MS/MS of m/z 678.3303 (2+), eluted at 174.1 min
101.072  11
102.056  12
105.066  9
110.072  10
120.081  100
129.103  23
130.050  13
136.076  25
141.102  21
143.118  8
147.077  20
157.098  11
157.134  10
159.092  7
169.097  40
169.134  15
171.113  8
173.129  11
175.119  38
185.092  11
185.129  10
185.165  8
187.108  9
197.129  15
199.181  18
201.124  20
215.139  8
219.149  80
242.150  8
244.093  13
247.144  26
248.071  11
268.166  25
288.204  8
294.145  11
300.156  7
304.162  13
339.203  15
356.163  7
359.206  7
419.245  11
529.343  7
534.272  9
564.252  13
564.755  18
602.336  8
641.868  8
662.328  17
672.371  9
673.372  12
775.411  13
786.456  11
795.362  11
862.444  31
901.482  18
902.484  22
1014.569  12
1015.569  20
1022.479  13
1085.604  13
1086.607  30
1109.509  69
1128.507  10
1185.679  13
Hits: {"FVSC[Carbamidomethyl]SLQDMIR": "75%", "FVSC[Carbamidomethyl]SLQDMLR": "25%"}
Matched peaks (first sequence): imm. Q 101.072, imm. F 120.081, y1 175.119, a2 219.149, b2 247.144, y2 288.204, y3 419.245, y4 534.272, y5 662.328, y6 775.411, y7 862.444, y8 1022.479, y9 1109.509

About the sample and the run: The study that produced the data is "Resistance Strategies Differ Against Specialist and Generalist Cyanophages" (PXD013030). Conditions of this sample: organism: Synechococcus; treatment: cyanophage infection. Cleavage enzyme: trypsin. Fragment spectra were generated by HCD and measured on Q Exactive.